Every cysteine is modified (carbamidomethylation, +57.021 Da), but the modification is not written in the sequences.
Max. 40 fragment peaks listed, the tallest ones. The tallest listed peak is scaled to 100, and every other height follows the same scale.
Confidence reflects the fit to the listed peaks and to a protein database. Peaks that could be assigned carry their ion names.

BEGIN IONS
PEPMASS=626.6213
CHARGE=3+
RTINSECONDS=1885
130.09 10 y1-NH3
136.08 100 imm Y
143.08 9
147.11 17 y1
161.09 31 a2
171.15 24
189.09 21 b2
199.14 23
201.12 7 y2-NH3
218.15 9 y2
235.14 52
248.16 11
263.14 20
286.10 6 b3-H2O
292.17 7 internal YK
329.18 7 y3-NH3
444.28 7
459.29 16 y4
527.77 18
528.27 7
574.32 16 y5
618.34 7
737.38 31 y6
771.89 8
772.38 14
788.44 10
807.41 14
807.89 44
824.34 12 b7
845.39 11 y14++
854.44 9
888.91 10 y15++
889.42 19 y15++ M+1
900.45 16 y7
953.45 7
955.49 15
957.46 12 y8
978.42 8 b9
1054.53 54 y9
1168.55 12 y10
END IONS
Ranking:
* TSDDYKNPGYYDIQAK (high, 99%)
PTMs: none | Theoretical neutral mass: 1876.8479 Da | Precursor error: -3.1 ppm | Cleavages seen: 11 of 15 | Observed mass: 1876.842 Da

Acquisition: For digestion, trypsin was used.